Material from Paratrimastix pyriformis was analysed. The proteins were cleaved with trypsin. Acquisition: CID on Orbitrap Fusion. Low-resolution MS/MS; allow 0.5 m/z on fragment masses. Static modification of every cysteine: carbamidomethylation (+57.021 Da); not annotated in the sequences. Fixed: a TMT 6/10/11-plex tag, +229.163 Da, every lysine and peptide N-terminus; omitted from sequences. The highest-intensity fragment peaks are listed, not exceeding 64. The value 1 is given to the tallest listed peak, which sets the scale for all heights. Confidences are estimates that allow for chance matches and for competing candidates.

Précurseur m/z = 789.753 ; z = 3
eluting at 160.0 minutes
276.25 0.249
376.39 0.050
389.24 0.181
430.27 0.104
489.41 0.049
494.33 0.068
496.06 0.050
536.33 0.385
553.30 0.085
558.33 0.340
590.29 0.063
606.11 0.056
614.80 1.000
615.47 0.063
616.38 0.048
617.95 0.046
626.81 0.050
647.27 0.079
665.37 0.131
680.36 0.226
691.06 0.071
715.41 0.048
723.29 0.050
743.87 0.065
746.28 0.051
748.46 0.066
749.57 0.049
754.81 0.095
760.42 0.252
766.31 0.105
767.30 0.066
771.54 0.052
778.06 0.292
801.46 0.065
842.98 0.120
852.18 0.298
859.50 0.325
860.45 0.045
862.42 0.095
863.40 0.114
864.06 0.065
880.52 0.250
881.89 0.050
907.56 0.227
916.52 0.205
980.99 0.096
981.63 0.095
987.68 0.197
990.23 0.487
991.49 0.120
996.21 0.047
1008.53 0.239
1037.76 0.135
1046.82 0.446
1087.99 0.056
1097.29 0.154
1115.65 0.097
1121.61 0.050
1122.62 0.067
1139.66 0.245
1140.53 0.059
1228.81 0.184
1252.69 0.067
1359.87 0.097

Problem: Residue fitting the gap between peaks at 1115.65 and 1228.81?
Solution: It works out to 113.16, which fits leucine or isoleucine (L/I) (residue mass 113.08).

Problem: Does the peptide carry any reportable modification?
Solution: Negative.

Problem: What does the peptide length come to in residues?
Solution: Residue count: 18.

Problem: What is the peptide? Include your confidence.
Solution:
1. QMTGLVQQLMQNTEFITR (prob. 99%)

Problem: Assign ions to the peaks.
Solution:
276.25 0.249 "y2"
376.39 0.050 "n/a"
389.24 0.181 "y3"
430.27 0.104 "b6 2+"
489.41 0.049 "b2"
494.33 0.068 "n/a"
496.06 0.050 "n/a"
536.33 0.385 "y4"
553.30 0.085 "n/a"
558.33 0.340 "b8 2+"
590.29 0.063 "b3"
606.11 0.056 "n/a"
614.80 1.000 "b9 2+"
615.47 0.063 "n/a"
616.38 0.048 "n/a"
617.95 0.046 "y10-H2O 2+"
626.81 0.050 "y10 2+"
647.27 0.079 "n/a"
665.37 0.131 "y5"
680.36 0.226 "b10 2+"
691.06 0.071 "y11 2+"
715.41 0.048 "n/a"
723.29 0.050 "n/a"
743.87 0.065 "n/a"
746.28 0.051 "n/a"
748.46 0.066 "y6-H2O"
749.57 0.049 "n/a"
754.81 0.095 "y12 2+"
760.42 0.252 "b5"
766.31 0.105 "y6"
767.30 0.066 "y6 isotope"
771.54 0.052 "n/a"
778.06 0.292 "n/a"
801.46 0.065 "b12 2+"
842.98 0.120 "b13-H2O 2+"
852.18 0.298 "b13 2+ or y14-H2O 2+"
859.50 0.325 "b6"
860.45 0.045 "b6 isotope"
862.42 0.095 "y7-H2O"
863.40 0.114 "y7-NH3"
864.06 0.065 "n/a"
880.52 0.250 "y7"
881.89 0.050 "n/a"
907.56 0.227 "b14-H2O 2+"
916.52 0.205 "b14 2+"
980.99 0.096 "b15-H2O 2+"
981.63 0.095 "n/a"
987.68 0.197 "b7"
990.23 0.487 "b15 2+"
991.49 0.120 "y8-NH3"
996.21 0.047 "n/a"
1008.53 0.239 "y8"
1037.76 0.135 "b16-H2O 2+"
1046.82 0.446 "b16 2+"
1087.99 0.056 "n/a"
1097.29 0.154 "b17 2+"
1115.65 0.097 "b8"
1121.61 0.050 "y9-H2O"
1122.62 0.067 "y9-NH3"
1139.66 0.245 "y9"
1140.53 0.059 "y9 isotope"
1228.81 0.184 "b9"
1252.69 0.067 "y10"
1359.87 0.097 "b10"

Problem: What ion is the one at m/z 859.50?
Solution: The ion b6 gives the peak at m/z 859.50; it corresponds to the first 6 residues (QMTGLV), charge 1+.

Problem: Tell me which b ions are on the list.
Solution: b2, b3, b5, b6, b7, b8, b9, b10, b12, b14, b15, b16 and b17.

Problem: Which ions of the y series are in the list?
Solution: y2, y3, y4, y5, y6, y7, y8, y9, y10, y11 and y12.